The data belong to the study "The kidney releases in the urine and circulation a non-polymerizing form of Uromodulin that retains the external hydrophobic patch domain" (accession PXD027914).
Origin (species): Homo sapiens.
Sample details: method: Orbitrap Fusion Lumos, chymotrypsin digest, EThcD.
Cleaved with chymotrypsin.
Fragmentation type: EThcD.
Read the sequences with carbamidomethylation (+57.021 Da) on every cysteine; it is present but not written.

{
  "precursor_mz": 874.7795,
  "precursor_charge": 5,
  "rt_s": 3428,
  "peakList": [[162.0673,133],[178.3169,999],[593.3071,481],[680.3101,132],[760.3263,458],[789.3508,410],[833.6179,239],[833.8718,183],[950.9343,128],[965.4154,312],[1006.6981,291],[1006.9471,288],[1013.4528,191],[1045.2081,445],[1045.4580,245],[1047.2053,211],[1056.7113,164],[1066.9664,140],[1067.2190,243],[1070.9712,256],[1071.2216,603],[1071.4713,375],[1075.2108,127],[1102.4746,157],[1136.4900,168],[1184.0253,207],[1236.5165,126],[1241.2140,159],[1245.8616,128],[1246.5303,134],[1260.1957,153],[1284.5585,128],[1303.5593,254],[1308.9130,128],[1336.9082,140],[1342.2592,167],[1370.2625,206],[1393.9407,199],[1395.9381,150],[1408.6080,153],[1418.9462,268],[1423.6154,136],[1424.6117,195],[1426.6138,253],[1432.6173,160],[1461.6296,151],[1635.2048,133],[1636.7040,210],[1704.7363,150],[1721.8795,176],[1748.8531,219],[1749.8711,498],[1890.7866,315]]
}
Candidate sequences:
- SCVTKDPCHGVTCRPQETCKEQGGQGVCLPNYEATCW [0.90]
Chemical formula: C178H277N55O62S6 | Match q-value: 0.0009 | Protein: IgGFc-binding protein (FCGBP, Q9Y6R7) | Protein's organism: Homo sapiens | Neutral mass: 4368.861 Da
Peak identities: z(24)++ (1426.6138) | z(27)+++ (1071.4713) | z(28)++ (1635.2048) | z(32)+++ (1260.1957) | b(17)++ (1006.9471) | c(5) (593.3071) | c(8) (965.4154) | c(9) (1102.4746) | c(12)++ (680.3101) | c(13)++ (760.3263) | c(16)++ (950.9343) | c(32)+++ (1241.2140) | y(14)-H2O (1636.7040)